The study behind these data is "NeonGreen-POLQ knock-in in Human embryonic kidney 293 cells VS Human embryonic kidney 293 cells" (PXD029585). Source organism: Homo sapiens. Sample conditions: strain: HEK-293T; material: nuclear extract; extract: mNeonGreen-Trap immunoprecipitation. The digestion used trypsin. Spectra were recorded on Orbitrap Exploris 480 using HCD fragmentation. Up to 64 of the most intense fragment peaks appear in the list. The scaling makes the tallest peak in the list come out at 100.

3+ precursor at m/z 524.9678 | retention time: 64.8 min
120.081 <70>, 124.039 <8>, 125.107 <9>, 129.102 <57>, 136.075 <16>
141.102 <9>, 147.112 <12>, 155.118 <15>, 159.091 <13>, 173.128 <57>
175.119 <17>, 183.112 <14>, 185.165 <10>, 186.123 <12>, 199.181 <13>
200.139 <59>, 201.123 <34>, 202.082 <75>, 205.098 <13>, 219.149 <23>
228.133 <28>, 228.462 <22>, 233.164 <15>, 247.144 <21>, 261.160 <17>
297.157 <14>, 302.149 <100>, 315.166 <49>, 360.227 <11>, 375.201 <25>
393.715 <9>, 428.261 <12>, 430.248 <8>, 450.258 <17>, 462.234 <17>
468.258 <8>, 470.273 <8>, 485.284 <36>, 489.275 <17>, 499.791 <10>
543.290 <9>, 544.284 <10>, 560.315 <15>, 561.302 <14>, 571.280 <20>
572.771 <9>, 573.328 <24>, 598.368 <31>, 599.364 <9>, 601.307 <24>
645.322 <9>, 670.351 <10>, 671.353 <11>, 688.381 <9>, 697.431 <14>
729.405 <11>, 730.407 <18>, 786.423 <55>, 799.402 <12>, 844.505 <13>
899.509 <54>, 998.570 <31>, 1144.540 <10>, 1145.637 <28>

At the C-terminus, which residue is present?
The residue is tryptophan (W).

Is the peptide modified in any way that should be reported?
No modification to report.

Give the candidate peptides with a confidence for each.
LSNIFVIGKGNKPW
How sure: 0.99

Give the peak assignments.
120.081 (immonium F), 159.091 (immonium W), 173.128 (a2), 183.112 (b2-18), 186.123 (int GK), 200.139 (int NI-28), 201.123 (b2), 202.082 (int SN), 205.098 (y1), 219.149 (int FV-28), 228.133 (int NI), 233.164 (int IF-28), 247.144 (int FV), 261.160 (int IF), 297.157 (b3-18), 302.149 (y2), 315.166 (b3), 360.227 (int IFV), 375.201 (int NIF), 393.715 (y7^2), 428.261 (int KGNK), 430.248 (y3), 450.258 (y8^2), 462.234 (int SNIF), 499.791 (y9^2), 544.284 (y4), 573.328 (y10^2), 601.307 (y5), 729.405 (y6), 730.407 (y13^2), 786.423 (y7), 899.509 (y8), 998.570 (y9), 1145.637 (y10)

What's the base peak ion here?
The m/z 302.149 peak is y2, meaning the last 2 residues (PW), charge 1+.

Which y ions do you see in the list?
y1, y2, y3, y4, y5, y6, y7, y8, y9, y10 and y13.

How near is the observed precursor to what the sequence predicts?
Error in ppm: -0.5 (calculated m/z 524.9681).

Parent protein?
Small ribosomal subunit protein eS4, X isoform (RPS4X, P62701), residues 222 to 235.